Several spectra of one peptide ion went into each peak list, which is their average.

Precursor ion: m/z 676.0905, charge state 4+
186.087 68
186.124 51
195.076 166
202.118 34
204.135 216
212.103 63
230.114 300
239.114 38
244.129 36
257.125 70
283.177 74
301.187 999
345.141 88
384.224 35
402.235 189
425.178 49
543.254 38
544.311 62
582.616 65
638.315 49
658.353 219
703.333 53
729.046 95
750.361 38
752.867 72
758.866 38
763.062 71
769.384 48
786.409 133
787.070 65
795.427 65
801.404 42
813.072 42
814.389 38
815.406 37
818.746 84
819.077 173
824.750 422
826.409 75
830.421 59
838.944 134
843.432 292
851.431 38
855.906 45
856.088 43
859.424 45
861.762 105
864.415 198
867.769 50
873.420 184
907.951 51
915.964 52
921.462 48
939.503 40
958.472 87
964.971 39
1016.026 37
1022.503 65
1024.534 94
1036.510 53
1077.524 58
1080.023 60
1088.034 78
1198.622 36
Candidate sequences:
1. TQDATHGNSLSHRVPGSIGQNQ[Methyl]TPGK [99%]
Modifications: methylation on Q22
Monoisotopic mass: 2700.3328 Da
Matched intensity: 73%
Backbone bonds with an ion: 16 of 25
Source protein: Large ribosomal subunit protein uL3 (rplC, P60438)
Fragment ions:
y3	301.19
y24+++	824.75
b2	230.11
y8	843.43
y6	658.35
y2	204.14
b17-H2O++	864.42
y4	402.24
b17++	873.42
y16++	838.94
y7	786.41
y21+++	729.05
y20++	1024.53
b3	345.14
b19++	958.47
y8-NH3	826.41
y3-H2O	283.18
b14++	752.87
internal NQ[Methyl]	257.13
internal GQ	186.09
y15++	795.43
b20++	1022.50
b17+++	582.62
b2-H2O	212.10
y5	544.31
b13++	703.33
y2-H2O	186.12
internal DATH	425.18
y7-NH3	769.38
internal TH	239.11
y20-NH3++	1016.03
internal Q[Methyl]T	244.13
y4-H2O	384.22
a2	202.12

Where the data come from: The sample derives from Escherichia coli. Acquired with HCD fragmentation.